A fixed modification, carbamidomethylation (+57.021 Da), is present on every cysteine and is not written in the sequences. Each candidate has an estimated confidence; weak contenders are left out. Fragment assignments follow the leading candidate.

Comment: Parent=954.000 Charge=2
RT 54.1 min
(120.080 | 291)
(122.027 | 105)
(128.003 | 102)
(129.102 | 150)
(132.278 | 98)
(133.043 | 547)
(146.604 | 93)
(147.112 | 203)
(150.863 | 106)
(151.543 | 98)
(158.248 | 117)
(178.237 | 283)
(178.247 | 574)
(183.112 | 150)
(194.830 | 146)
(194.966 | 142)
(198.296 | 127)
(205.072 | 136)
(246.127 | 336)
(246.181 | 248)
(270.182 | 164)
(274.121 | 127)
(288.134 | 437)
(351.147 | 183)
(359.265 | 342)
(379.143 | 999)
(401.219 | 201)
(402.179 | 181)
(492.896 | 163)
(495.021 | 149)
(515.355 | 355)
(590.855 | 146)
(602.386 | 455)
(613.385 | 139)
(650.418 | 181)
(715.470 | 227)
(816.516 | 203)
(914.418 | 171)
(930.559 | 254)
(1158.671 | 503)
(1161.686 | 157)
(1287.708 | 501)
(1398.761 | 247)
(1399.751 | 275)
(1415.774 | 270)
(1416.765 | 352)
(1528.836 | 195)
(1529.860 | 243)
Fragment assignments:
- 147.112: y1
- 246.181: y2
- 359.265: y3
- 515.355: y5
- 602.386: y6
- 715.470: y7
- 816.516: y8
- 930.559: y9
- 1158.671: y11
- 1287.708: y12
- 1415.774: y13
- 379.143: b3
- 129.102: y1-H2O
- 351.147: a3
- 246.127: internal-CL-CO
- 270.182: internal-GVL
- 274.121: internal-CL
- 402.179: internal-CLQ
- 120.080: immonium F
- 133.043: immonium C(cam)
Best hit: FACLQEDLNTLSGVLVK
Assignment confidence: near certain
Lower-ranked matches: -
Modifications: only the fixed ones
Chemical formula: C84H139N21O27S
Calculated monoisotopic mass: 1905.9870 Da
Matched intensity: 55%
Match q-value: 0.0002
Neutral mass: 1905.985 Da
Order not shown by the fragments: F1-C3, D7-L8, G13-V14

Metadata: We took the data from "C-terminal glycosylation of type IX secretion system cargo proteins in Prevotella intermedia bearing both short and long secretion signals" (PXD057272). The specimen is from Prevotella intermedia ATCC 25611 = DSM 20706. Enzymatic digestion was performed using trypsin. The fragmentation method was HCD, and the measurements were made on Orbitrap Fusion Lumos.